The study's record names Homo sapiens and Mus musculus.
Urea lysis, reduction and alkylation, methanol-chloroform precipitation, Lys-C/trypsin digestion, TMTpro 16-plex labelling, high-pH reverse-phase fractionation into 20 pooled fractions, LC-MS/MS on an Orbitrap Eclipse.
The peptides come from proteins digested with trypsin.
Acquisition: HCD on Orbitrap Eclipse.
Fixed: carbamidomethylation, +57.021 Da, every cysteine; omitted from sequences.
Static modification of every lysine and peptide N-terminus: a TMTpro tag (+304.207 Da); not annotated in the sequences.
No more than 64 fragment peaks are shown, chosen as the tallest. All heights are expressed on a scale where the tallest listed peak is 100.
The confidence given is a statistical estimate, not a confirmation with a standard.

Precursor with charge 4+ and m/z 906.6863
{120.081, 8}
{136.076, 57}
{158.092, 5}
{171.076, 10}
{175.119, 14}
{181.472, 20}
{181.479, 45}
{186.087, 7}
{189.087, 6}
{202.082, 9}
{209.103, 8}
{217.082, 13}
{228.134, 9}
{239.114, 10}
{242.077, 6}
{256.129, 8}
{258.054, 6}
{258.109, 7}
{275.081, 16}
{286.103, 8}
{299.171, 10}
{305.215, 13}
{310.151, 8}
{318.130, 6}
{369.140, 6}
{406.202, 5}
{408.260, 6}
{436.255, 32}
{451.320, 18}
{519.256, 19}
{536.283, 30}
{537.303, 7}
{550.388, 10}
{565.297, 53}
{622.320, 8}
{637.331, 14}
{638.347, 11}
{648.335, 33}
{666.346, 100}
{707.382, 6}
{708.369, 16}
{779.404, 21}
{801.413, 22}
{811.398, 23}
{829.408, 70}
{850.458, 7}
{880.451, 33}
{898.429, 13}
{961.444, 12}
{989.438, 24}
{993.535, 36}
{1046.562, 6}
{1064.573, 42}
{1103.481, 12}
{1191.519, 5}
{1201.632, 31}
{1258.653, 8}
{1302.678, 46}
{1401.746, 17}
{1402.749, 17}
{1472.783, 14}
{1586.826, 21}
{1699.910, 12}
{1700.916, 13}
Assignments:
175.119,y1
536.283,y4
637.331,y5
708.369,y6
779.404,y7
880.451,y8
993.535,y9
1064.573,y10
1201.632,y11
1302.678,y12
1401.746,y13
1472.783,y14
1586.826,y15
1699.910,y16
850.458,y16++
436.255,b1
565.297,b2
666.346,b3
829.408,b4
989.438,b5
1103.481,b6
158.092,y1-NH3
519.256,y4-NH3
1046.562,y10-H2O
648.335,b3-H2O
811.398,b4-H2O
408.260,a1
537.303,a2
638.347,a3
801.413,a4
961.444,a5
171.076,internal ST-H2O
186.087,internal NA
189.087,internal ST
202.082,internal NS
209.103,internal HA
217.082,internal TD
228.134,internal IN
239.114,internal TH
275.081,internal CN
299.171,internal INA
310.151,internal THA
318.130,internal TDT
136.076,immonium Y
305.215,whole tag
1402.749,y13 isotope
1700.916,y16 isotope
First choice: METYCNSGSTDTSSVINAVTHALTAATPYTR, probability 0.99
Modified residues: only the fixed ones
Molecular formula: C146[13C]7H244N40[15N]2O55S2
Mass error: -1.2 ppm
Intensity explained: 84%
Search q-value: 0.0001
Stretches of unproven order: S7-V15, P28-T30